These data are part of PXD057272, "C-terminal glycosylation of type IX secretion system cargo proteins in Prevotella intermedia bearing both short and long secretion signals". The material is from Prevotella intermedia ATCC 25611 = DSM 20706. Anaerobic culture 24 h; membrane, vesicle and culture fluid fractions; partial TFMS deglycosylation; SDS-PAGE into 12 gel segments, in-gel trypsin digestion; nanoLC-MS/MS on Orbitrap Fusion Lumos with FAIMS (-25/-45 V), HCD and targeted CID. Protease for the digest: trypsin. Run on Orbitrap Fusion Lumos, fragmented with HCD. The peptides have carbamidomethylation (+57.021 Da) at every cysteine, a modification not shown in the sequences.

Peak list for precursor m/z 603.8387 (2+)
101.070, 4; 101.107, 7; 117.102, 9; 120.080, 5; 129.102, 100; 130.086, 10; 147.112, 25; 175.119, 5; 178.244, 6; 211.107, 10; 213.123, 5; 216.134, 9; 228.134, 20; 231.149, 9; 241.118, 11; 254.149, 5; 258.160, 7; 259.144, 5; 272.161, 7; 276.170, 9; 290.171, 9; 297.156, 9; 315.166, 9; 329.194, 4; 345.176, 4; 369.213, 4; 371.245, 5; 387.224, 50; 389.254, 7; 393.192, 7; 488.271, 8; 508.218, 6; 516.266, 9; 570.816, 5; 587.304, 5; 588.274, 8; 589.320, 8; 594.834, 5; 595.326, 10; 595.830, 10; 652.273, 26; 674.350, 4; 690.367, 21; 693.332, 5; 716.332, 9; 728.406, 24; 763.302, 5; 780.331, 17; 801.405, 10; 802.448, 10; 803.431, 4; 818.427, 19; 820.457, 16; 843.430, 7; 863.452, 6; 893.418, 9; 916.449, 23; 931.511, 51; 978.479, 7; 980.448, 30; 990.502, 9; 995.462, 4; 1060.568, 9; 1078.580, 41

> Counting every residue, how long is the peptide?
Peptide length = 10 residues.

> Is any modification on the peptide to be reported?
Yes, record methylation on E9.

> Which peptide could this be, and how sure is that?
1) KFLQTTTPE[+14.0157]K | 0.90

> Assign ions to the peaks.
129.102 (y1-H2O), 931.511 (y8), 387.224 (y3), 1078.580 (y9), 147.112 (y1), 690.367 (y6), 818.427 (y7), 820.457 (b7), 241.118 (PE[+14.0157] internal), 595.830 (prec-NH3^2 13C), 595.326 (prec-NH3^2), 802.448 (b7-H2O), 130.086 (y1-NH3), 801.405 (y7-NH3), 276.170 (b2), 290.171 (y2), 1060.568 (b9), 589.320 (y5), 488.271 (y4), 389.254 (b3), 101.107 (a1), 272.161 (y2-H2O), 258.160 (b2-H2O), 259.144 (b2-NH3), 594.834 (prec-H2O^2), 120.080 (imm F), 371.245 (b3-H2O), 213.123 (PE[+14.0157]-CO internal), 369.213 (y3-H2O), 101.070 (imm Q), 803.431 (b7-NH3)

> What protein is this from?
Peptidase M6 (CUB97_03000, A0A2M8M7Z6), residues 165 to 174; number of other genes with the same peptide: 9.

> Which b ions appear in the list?
b2, b3, b7 and b9.